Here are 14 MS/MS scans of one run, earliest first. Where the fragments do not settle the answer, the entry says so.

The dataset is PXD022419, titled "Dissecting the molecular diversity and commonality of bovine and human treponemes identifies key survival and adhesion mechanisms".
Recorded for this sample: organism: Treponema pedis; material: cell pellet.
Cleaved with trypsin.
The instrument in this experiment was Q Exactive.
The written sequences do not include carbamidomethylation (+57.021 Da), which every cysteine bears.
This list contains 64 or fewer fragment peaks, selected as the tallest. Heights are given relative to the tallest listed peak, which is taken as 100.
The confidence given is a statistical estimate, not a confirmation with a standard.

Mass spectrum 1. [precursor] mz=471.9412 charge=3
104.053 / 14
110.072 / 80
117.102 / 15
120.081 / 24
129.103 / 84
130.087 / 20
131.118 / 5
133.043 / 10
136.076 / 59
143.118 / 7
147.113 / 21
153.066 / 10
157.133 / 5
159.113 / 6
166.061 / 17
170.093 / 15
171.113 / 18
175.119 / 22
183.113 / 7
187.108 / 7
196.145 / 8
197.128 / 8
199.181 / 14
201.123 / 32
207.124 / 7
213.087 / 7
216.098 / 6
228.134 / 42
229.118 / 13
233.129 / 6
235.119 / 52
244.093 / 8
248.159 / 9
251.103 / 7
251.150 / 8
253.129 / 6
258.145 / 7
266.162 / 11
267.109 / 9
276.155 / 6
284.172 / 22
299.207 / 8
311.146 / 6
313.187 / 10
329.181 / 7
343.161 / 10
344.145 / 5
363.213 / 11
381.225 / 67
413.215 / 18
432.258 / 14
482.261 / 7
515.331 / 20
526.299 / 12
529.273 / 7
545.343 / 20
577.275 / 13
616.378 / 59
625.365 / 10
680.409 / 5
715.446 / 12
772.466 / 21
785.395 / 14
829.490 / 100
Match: LIDDKNAVIASVR
Conf.: 85%
Could also be: something else (confidence 15%)
Mass error: +2.1 ppm
Intensity explained: 15%
Fragment annotation: 175.119 = y1, 432.258 = y4, 545.343 = y5, 715.446 = y7, 829.490 = y8, 199.181 = a2

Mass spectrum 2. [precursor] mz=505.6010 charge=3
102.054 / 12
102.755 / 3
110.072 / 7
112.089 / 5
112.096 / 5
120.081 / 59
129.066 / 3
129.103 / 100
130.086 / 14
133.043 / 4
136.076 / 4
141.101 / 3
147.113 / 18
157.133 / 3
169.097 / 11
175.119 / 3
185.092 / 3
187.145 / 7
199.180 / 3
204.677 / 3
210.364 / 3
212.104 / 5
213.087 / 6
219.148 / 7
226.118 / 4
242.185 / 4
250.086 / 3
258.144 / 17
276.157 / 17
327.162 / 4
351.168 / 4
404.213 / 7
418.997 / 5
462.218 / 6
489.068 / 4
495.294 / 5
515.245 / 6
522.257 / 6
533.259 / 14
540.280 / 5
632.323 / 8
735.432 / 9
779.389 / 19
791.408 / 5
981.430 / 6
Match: VNPATGPVFVEGAEK
Conf.: 99%
Mass error: +2.3 ppm
Intensity explained: 72%
Fragment annotation: 147.113 = y1, 276.157 = y2, 404.213 = y4, 533.259 = y5, 632.323 = y6, 779.389 = y7, 540.280 = b6, 129.103 = y1-H2O, 130.086 = y1-NH3, 258.144 = y2-H2O, 515.245 = y5-H2O, 522.257 = b6-H2O, 129.066 = internal-GA, 141.101 = internal-PA-CO, 169.097 = internal-PA, 212.104 = internal-NP, 102.054 = E immonium, 120.081 = F immonium

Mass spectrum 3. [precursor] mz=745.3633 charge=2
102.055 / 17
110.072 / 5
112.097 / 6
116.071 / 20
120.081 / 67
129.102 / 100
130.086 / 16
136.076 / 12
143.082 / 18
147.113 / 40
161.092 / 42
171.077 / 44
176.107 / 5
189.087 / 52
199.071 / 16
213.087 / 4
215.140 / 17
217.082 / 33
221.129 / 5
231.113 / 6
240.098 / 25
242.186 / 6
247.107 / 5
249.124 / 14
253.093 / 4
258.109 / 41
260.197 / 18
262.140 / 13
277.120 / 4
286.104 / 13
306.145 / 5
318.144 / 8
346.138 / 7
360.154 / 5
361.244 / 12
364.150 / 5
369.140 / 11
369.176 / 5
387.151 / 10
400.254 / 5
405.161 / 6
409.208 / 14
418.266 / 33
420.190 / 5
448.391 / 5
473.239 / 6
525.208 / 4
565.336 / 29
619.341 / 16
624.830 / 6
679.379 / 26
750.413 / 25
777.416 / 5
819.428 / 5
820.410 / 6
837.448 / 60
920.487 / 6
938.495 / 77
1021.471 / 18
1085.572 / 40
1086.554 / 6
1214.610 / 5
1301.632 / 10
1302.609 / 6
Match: TSSEFTSANFGTLK
Conf.: 99%
Mass error: +1.6 ppm
Intensity explained: 79%
Fragment annotation: 147.113 = y1, 260.197 = y2, 361.244 = y3, 418.266 = y4, 565.336 = y5, 679.379 = y6, 750.413 = y7, 837.448 = y8, 938.495 = y9, 1085.572 = y10, 1214.610 = y11, 1301.632 = y12, 189.087 = b2, 405.161 = b4, 129.102 = y1-H2O, 130.086 = y1-NH3, 242.186 = y2-H2O, 400.254 = y4-H2O, 819.428 = y8-H2O, 920.487 = y9-H2O, 171.077 = b2-H2O, 258.109 = b3-H2O, 387.151 = b4-H2O, 161.092 = a2, 199.071 = internal-SE-H2O, 215.140 = internal-TL, 217.082 = internal-SE, 221.129 = internal-FT-CO, 231.113 = internal-FT-H2O, 249.124 = internal-FT, 277.120 = internal-EF, 306.145 = internal-FGT, 346.138 = internal-SEF-H2O, 364.150 = internal-SEF, 420.190 = internal-SANF, 102.055 = E immonium, 120.081 = F immonium

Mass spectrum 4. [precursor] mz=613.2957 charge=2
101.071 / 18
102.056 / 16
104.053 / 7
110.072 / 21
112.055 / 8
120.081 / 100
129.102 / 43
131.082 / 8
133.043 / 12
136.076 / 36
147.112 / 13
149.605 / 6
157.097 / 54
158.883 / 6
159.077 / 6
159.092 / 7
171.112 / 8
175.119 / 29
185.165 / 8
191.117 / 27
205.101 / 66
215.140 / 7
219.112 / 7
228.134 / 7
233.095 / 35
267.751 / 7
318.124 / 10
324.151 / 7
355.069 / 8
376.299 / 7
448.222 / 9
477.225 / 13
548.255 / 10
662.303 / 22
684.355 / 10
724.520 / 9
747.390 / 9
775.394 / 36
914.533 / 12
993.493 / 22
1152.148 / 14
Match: TMAFLNAAACR
Conf.: 99%
Mass error: +2.0 ppm
Intensity explained: 53%
Fragment annotation: 175.119 = y1, 477.225 = y4, 548.255 = y5, 662.303 = y6, 775.394 = y7, 993.493 = y9, 233.095 = b2, 318.124 = y2-NH3, 205.101 = a2, 191.117 = internal-AF-CO, 219.112 = internal-AF, 228.134 = internal-LN, 104.053 = M immonium, 120.081 = F immonium, 133.043 = C(cam) immonium

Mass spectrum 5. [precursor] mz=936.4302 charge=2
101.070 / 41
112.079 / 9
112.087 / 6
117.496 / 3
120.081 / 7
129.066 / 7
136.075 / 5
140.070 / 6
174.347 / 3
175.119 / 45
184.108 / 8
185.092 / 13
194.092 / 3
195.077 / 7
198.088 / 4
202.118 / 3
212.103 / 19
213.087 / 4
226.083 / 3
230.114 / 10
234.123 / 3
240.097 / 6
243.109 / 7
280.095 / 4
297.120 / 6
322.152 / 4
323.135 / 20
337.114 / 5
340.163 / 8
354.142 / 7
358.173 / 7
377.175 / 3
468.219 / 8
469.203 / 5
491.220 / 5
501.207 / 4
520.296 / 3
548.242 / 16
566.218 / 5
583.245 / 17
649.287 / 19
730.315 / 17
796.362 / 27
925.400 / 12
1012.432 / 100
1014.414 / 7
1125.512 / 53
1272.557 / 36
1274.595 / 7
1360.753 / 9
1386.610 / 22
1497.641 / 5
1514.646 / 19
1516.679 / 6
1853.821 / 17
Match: QTQQNFLSEFTGNSDR
Conf.: 99%
Mass error: +0.7 ppm
Intensity explained: 66%
Fragment annotation: 175.119 = y1, 377.175 = y3, 491.220 = y4, 548.242 = y5, 649.287 = y6, 796.362 = y7, 925.400 = y8, 1012.432 = y9, 1125.512 = y10, 1386.610 = y12, 230.114 = b2, 358.173 = b3, 1497.641 = y13-NH3, 212.103 = b2-H2O, 213.087 = b2-NH3, 340.163 = b3-H2O, 468.219 = b4-H2O, 469.203 = b4-NH3, 583.245 = b5-NH3, 730.315 = b6-NH3, 101.070 = a1, 202.118 = a2, 243.109 = internal-QN, 112.087 = R-NH3 immonium, 120.081 = F immonium

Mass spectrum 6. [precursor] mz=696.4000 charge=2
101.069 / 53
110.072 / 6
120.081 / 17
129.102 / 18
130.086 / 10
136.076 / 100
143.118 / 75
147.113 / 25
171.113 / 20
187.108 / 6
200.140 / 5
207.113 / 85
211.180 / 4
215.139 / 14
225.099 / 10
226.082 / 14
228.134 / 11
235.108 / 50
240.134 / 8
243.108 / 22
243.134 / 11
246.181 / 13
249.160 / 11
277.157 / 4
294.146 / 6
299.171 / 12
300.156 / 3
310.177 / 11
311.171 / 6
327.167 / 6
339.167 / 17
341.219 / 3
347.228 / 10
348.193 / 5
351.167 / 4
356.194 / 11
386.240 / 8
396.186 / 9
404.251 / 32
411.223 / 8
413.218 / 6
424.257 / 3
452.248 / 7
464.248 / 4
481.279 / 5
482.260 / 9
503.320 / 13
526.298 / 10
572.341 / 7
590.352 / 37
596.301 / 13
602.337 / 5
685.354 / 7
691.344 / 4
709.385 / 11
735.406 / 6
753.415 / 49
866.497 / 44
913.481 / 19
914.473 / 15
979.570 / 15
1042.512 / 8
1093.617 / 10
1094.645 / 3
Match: GIQNLLYSVGTVK
Conf.: 99%
Mass error: +2.5 ppm
Intensity explained: 56%
Fragment annotation: 147.113 = y1, 246.181 = y2, 347.228 = y3, 404.251 = y4, 503.320 = y5, 590.352 = y6, 753.415 = y7, 866.497 = y8, 1093.617 = y10, 171.113 = b2, 299.171 = b3, 413.218 = b4, 526.298 = b5, 129.102 = y1-H2O, 130.086 = y1-NH3, 386.240 = y4-H2O, 572.341 = y6-H2O, 735.406 = y7-H2O, 602.337 = y11-H2O^2+, 396.186 = b4-NH3, 143.118 = a2, 187.108 = internal-SV, 200.140 = internal-NL-CO, 228.134 = internal-NL, 243.108 = internal-QN, 249.160 = internal-LY-CO, 277.157 = internal-LY, 341.219 = internal-NLL, 356.194 = internal-IQN, 136.076 = Y immonium
Further peaks fit a co-eluting peptide: AYLEGFLNATYK/2 at m/z 695.36, with 235.108 = b2, 310.177 = y2, 348.193 = b3, 411.223 = y3, 482.260 = y4, 596.301 = y5, 709.385 = y6, 913.481 = y8

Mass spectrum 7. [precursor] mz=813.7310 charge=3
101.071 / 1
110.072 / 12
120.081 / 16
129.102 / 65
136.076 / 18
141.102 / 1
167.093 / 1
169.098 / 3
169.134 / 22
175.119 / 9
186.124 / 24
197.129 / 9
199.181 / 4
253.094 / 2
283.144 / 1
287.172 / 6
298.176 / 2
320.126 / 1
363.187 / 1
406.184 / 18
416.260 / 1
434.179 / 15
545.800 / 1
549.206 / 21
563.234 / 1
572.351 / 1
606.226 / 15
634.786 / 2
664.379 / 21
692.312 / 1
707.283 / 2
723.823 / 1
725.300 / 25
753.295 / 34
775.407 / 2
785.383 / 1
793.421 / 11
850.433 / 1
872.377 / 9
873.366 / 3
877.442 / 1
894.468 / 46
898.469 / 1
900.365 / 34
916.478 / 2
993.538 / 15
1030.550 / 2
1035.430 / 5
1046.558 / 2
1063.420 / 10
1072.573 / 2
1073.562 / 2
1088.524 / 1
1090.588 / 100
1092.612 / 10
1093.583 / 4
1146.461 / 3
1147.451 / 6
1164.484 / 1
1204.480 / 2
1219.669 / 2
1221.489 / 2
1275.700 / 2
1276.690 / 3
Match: [Gln->pyro-Glu]-QGAGHDGFFYTGKPVTEGFTAIR
Conf.: 99%
Mass error: +2.3 ppm
Intensity explained: 80%
Fragment annotation: 175.119 = y1, 664.379 = y6, 793.421 = y7, 894.468 = y8, 993.538 = y9, 1090.588 = y10, 545.800 = y10^2+, 1275.700 = y12, 434.179 = b5, 549.206 = b6, 606.226 = b7, 753.295 = b8, 900.365 = b9, 1063.420 = b10, 1164.484 = b11, 1221.489 = b12, 723.823 = b14^2+, 775.407 = y7-H2O, 877.442 = y8-NH3, 1072.573 = y10-H2O, 1073.562 = y10-NH3, 1146.461 = b11-H2O, 1147.451 = b11-NH3, 1204.480 = b12-NH3, 406.184 = a5, 725.300 = a8, 1035.430 = a10, 169.134 = internal-PV-CO, 186.124 = internal-GK, 197.129 = internal-PV, 253.094 = internal-HD, 287.172 = internal-TGK, 298.176 = internal-PVT, 320.126 = internal-DGF, 101.071 = Q immonium, 110.072 = H immonium, 120.081 = F immonium, 136.076 = Y immonium

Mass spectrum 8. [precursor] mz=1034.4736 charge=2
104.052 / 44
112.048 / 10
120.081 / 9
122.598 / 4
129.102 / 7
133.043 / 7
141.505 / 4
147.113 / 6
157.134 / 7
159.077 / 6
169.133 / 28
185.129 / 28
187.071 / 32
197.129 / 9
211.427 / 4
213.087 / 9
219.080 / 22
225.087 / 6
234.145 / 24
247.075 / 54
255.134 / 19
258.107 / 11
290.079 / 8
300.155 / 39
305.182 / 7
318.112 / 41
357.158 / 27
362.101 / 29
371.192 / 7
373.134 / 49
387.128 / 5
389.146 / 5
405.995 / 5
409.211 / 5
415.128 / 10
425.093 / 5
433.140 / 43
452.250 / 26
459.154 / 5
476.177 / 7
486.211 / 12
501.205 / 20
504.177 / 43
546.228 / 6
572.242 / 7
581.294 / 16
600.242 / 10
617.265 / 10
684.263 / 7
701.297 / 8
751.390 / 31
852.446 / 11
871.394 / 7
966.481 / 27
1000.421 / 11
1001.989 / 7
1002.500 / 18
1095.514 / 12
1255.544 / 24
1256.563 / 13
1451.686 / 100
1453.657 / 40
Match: ADMDALPVCENTGLEFASK
Conf.: 99%
Mass error: +1.8 ppm
Intensity explained: 70%
Fragment annotation: 147.113 = y1, 234.145 = y2, 305.182 = y3, 452.250 = y4, 581.294 = y5, 751.390 = y7, 852.446 = y8, 966.481 = y9, 1451.686 = y13, 187.071 = b2, 318.112 = b3, 433.140 = b4, 504.177 = b5, 617.265 = b6, 129.102 = y1-H2O, 415.128 = b4-H2O, 159.077 = a2, 157.134 = internal-AL-CO, 169.133 = internal-PV-CO, 185.129 = internal-AL, 197.129 = internal-PV, 219.080 = internal-DM-CO, 247.075 = internal-DM, 290.079 = internal-CE, 300.155 = internal-DAL, 357.158 = internal-PVC, 362.101 = internal-DMD, 389.146 = internal-VCE, 600.242 = internal-PVCEN, 701.297 = internal-PVCENT, 104.052 = M immonium, 120.081 = F immonium, 133.043 = C(cam) immonium

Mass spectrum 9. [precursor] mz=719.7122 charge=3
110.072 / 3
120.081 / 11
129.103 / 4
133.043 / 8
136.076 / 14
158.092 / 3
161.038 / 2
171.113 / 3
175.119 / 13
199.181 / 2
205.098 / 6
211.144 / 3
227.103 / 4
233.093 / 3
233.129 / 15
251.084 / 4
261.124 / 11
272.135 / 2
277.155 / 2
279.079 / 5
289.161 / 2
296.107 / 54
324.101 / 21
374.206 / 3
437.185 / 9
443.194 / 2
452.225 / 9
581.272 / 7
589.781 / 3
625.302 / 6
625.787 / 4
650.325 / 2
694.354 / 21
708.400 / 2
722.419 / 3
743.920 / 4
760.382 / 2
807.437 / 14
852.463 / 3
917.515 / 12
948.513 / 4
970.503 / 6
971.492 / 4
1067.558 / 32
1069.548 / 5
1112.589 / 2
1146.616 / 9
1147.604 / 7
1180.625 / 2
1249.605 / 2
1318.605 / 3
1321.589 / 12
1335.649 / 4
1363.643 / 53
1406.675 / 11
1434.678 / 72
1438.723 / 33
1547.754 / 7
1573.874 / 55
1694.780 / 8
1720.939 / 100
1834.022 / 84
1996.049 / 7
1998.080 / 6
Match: CYLFSALRPTPELSYAIR
Conf.: 99%
Mass error: +2.7 ppm
Intensity explained: 50%
Fragment annotation: 175.119 = y1, 722.419 = y6, 948.513 = y8, 1146.616 = y10, 708.400 = y12^2+, 743.920 = y13^2+, 1573.874 = y14, 1720.939 = y15, 1834.022 = y16, 917.515 = y16^2+, 324.101 = b2, 437.185 = b3, 158.092 = y1-NH3, 852.463 = y15-NH3^2+, 133.043 = a1, 296.107 = a2, 227.103 = internal-PE, 277.155 = internal-YL, 120.081 = F immonium, 136.076 = Y immonium
Further peaks fit a co-eluting peptide: IGGEFHLTHGEANAIM[Oxidation]LPYIIEYNR/4 at m/z 719.36, with 171.113 = b2, 289.161 = y2, 452.225 = y3, 581.272 = y4, 694.354 = y5, 807.437 = y6, 970.503 = y7, 1067.558 = y8, 1363.643 = b13, 1434.678 = b14, 1547.754 = b15

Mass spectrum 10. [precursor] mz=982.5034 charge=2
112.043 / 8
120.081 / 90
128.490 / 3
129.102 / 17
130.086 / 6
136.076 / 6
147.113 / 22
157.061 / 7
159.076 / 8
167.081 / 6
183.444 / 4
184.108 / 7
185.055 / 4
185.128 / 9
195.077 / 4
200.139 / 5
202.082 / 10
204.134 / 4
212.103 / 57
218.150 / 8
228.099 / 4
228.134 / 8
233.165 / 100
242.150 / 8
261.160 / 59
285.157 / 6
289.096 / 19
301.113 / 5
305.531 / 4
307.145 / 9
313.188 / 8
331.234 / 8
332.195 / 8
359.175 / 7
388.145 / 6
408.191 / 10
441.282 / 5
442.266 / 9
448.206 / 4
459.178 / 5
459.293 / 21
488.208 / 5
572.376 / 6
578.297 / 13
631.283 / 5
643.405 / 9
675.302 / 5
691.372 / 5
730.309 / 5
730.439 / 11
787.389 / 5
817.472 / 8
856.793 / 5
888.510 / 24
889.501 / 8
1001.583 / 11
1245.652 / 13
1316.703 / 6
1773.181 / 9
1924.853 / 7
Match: FIASDNAEDLASSALQIAK
Conf.: 99%
Mass error: +1.2 ppm
Intensity explained: 65%
Fragment annotation: 147.113 = y1, 218.150 = y2, 331.234 = y3, 459.293 = y4, 572.376 = y5, 643.405 = y6, 730.439 = y7, 817.472 = y8, 888.510 = y9, 1001.583 = y10, 1245.652 = y12, 1316.703 = y13, 261.160 = b2, 332.195 = b3, 129.102 = y1-H2O, 130.086 = y1-NH3, 200.139 = y2-H2O, 441.282 = y4-H2O, 442.266 = y4-NH3, 631.283 = b6-NH3, 233.165 = a2, 159.076 = internal-AS, 185.128 = internal-IA, 242.150 = internal-LQ, 301.113 = internal-DNA, 313.188 = internal-ALQ, 388.145 = internal-ASDN, 120.081 = F immonium

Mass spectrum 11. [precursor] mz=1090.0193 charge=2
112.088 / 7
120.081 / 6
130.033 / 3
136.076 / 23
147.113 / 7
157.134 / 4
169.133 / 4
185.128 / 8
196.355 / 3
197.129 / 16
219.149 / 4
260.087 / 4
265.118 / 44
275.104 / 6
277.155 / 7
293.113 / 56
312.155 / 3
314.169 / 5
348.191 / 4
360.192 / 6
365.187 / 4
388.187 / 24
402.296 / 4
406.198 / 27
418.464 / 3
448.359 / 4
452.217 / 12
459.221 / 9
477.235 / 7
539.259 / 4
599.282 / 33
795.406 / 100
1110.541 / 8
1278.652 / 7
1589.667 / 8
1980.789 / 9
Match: EYLALGDSGYSLDPVFSSMK
Conf.: 90%
Mass error: +2.3 ppm
Intensity explained: 86%
Fragment annotation: 147.113 = y1, 365.187 = y3, 452.217 = y4, 599.282 = y5, 795.406 = y7, 1110.541 = y10, 293.113 = b2, 406.198 = b3, 477.235 = b4, 275.104 = b2-H2O, 388.187 = b3-H2O, 459.221 = b4-H2O, 265.118 = a2, 157.134 = internal-LA-CO, 169.133 = internal-PV-CO, 185.128 = internal-LA, 197.129 = internal-PV, 260.087 = internal-GDS, 277.155 = internal-YL, 312.155 = internal-DPV, 348.191 = internal-YLA, 120.081 = F immonium, 136.076 = Y immonium

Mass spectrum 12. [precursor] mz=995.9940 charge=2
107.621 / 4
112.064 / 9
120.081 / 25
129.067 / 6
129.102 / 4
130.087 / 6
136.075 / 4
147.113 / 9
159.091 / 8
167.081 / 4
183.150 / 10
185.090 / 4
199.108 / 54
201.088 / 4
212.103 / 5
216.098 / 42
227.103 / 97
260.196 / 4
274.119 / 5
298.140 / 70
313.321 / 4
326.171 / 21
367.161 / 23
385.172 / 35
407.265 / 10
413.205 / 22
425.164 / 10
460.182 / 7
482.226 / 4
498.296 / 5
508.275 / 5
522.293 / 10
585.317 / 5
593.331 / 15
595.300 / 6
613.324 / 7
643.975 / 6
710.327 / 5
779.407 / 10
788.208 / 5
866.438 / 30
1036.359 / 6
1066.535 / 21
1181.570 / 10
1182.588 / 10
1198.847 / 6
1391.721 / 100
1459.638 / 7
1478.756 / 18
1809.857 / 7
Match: TNPEASPIDSISWADFIK
Conf.: 99%
Mass error: +2.5 ppm
Intensity explained: 59%
Fragment annotation: 147.113 = y1, 260.196 = y2, 407.265 = y3, 522.293 = y4, 593.331 = y5, 779.407 = y6, 866.438 = y7, 1181.570 = y10, 1391.721 = y12, 1478.756 = y13, 216.098 = b2, 129.102 = y1-H2O, 130.087 = y1-NH3, 425.164 = b4-NH3, 298.140 = internal-PEA, 326.171 = internal-PID, 385.172 = internal-PEAS, 413.205 = internal-SPID, 460.182 = internal-SWAD, 482.226 = internal-PEASP, 120.081 = F immonium, 159.091 = W immonium

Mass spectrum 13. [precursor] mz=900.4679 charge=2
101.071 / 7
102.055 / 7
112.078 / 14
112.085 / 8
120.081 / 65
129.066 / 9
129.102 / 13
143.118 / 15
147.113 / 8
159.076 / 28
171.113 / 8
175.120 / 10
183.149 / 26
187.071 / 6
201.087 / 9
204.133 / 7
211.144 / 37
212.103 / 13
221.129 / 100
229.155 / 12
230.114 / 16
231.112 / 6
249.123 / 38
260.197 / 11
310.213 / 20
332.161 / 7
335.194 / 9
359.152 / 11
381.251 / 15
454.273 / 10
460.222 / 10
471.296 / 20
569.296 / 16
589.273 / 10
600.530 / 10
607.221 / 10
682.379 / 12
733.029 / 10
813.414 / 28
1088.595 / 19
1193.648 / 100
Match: TFTGAEPIVAMLSFSTK
Conf.: 90%
Mass error: +2.1 ppm
Intensity explained: 80%
Fragment annotation: 147.113 = y1, 335.194 = y3, 569.296 = y5, 682.379 = y6, 813.414 = y7, 1193.648 = y11, 249.123 = b2, 129.102 = y1-H2O, 231.112 = b2-H2O, 332.161 = b3-H2O, 460.222 = b5-H2O, 589.273 = b6-H2O, 221.129 = a2, 101.071 = internal-GA-CO, 129.066 = internal-GA, 143.118 = internal-VA-CO, 159.076 = internal-TG, 171.113 = internal-VA, 183.149 = internal-PI-CO, 201.087 = internal-AE, 211.144 = internal-PI, 212.103 = internal-TGA-H2O, 230.114 = internal-TGA, 310.213 = internal-PIV, 381.251 = internal-PIVA, 102.055 = E immonium, 120.081 = F immonium

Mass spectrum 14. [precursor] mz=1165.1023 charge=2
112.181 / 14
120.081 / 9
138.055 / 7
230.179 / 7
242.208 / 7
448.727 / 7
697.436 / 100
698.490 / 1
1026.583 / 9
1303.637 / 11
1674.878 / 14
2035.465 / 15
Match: FGEEVFFAVNYITDPVVIGGR
Conf.: 60%
Could also be: something else (confidence 40%)
Fragment annotation: 697.436 = y7, 1026.583 = y10, 120.081 = F immonium